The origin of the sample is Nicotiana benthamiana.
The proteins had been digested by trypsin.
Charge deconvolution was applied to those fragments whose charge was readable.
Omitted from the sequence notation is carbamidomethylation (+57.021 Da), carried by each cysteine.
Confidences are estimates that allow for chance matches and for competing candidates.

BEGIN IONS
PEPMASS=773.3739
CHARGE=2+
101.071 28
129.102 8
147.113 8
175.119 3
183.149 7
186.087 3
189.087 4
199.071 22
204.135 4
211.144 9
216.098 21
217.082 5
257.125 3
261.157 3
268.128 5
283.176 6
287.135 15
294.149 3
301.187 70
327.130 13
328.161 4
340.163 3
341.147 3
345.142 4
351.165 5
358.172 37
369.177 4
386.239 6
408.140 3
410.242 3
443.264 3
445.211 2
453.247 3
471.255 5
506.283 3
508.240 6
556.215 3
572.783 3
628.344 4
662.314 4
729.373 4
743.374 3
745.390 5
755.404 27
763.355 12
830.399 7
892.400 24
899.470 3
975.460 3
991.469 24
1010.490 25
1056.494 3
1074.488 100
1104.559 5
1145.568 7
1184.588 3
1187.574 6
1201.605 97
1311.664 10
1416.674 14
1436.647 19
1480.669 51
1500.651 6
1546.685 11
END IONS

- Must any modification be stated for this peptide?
  No reportable modification.

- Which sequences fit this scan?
  DTQPIVETNSAENK [confident, 99%]

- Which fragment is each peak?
  101.071	immonium Q
129.102	y1-H2O
147.113	y1
189.087	a2
199.071	b2-H2O
217.082	b2
261.157	y2
327.130	b3-H2O
345.142	b3
662.314	y6
763.355	y7
892.400	y8
991.469	y9
1104.559	y10
1184.588	y11-NH3
1201.605	y11
1311.664	y12-H2O